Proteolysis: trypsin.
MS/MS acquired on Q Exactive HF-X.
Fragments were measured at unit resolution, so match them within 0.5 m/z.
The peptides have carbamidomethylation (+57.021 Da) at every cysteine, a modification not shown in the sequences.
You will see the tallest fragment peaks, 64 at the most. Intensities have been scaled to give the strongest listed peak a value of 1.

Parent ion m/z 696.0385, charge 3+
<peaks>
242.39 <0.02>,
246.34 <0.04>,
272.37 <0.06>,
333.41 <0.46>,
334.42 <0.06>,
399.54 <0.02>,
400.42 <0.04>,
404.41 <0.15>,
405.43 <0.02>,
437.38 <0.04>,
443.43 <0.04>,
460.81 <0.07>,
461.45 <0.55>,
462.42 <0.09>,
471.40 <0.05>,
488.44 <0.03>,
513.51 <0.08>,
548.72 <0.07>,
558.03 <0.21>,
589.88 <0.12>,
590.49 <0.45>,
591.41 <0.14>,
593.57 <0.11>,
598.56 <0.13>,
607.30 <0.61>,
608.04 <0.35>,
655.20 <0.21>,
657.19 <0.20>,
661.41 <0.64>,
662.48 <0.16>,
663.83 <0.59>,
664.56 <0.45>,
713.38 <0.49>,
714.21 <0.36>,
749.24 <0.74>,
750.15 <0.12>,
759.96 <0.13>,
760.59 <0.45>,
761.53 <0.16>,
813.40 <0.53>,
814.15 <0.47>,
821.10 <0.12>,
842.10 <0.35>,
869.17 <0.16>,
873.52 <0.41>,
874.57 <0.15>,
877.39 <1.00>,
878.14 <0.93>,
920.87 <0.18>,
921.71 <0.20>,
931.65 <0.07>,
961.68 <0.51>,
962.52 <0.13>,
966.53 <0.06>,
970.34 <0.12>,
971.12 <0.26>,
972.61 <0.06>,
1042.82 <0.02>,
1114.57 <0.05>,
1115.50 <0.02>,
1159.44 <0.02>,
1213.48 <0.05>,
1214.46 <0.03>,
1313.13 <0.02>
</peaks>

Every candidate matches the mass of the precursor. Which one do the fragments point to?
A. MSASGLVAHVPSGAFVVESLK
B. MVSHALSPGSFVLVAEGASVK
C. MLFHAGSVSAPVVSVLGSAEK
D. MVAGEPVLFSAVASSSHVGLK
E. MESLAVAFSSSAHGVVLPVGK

B = MVSHALSPGSFVLVAEGASVK. How many b and y ions does each candidate match? 2 for A, 22 for B, 4 for C, 4 for D and 6 for E.

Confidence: 99%
Annotation: 246.34 y2, 333.41 y3, 404.41 y4, 461.45 y5, 590.49 y6, 661.41 y7, 760.59 y8, 873.52 y9, 972.61 y10, 1114.57 b11, 558.03 b11^2, 607.30 b12^2, 663.83 b13^2, 713.38 b14^2, 749.24 b15^2, 813.40 b16^2, 842.10 b17^2, 877.39 b18^2, 443.43 y5-18, 598.56 b12-18^2, 655.20 b13-18^2, 961.68 b20-18^2, 405.43 y4+i, 462.42 y5+i, 591.41 y6+i, 662.48 y7+i, 761.53 y8+i, 874.57 y9+i, 1115.50 b11+i